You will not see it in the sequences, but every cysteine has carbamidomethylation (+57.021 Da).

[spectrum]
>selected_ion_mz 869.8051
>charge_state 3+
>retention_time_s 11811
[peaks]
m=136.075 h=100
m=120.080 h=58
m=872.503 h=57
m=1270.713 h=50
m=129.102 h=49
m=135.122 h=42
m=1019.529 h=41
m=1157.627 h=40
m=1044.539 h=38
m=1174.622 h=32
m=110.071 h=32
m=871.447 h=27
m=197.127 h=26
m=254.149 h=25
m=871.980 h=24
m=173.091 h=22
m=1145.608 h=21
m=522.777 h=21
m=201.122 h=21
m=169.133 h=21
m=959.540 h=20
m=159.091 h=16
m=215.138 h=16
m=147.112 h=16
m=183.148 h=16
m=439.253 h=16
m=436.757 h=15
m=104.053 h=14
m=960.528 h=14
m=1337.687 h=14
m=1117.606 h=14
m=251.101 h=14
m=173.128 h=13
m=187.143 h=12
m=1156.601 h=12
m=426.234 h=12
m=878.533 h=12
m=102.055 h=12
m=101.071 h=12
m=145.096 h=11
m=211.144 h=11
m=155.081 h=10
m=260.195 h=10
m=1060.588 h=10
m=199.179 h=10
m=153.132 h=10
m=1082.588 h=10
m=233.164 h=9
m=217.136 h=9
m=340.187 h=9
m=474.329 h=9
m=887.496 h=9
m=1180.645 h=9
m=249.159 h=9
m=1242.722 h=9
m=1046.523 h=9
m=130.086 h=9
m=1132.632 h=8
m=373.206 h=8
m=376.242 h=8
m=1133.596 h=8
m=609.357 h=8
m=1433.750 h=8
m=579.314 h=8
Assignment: ATVTAMIARELLYGGTSPTAETILK, near certain, 99%
Elemental formula: C115H195N29O37S
Monoisotopic mass: 2606.3989 Da
Error: -2.1 ppm
Share of listed intensity explained: 61%
Bonds covered: 16 of 24
Protein match: Double-stranded RNA-binding protein Staufen homolog 1 (STAU1, O95793)
Fragment assignments: {"y1": 147.11, "y2": 260.20, "y3 2+": 187.14, "y4": 474.33, "y8": 872.50, "y8 2+": 436.76, "y9": 959.54, "y10": 1060.59, "y11": 1117.61, "y12": 1174.62, "y13": 1337.69, "y18 2+": 960.53, "y20 2+": 1082.59, "b2": 173.09, "b4": 373.21, "b10": 1044.54, "b10 2+": 522.78, "b11": 1157.63, "b11 2+": 579.31, "b12": 1270.71, "y1-H2O": 129.10, "y1-NH3": 130.09, "y14-NH3": 1433.75, "b2-H2O": 155.08, "b3-H2O": 254.15, "b5-H2O": 426.23, "a2": 145.10, "a12": 1242.72, "internal TV-CO": 173.13, "internal TI-H2O": 197.13, "internal TV": 201.12, "internal TI": 215.14, "immonium E": 102.06, "immonium M": 104.05, "immonium Y": 136.08}

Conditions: Sample: Homo sapiens. Q-Exactive Plus LC-MS/MS proteomics of cell lysate; S1-S4 are fractions or sample sets, with 'Neg' and 'Pos' probably denoting set labels. For digestion, trypsin was used. The peptide ions were fragmented by HCD.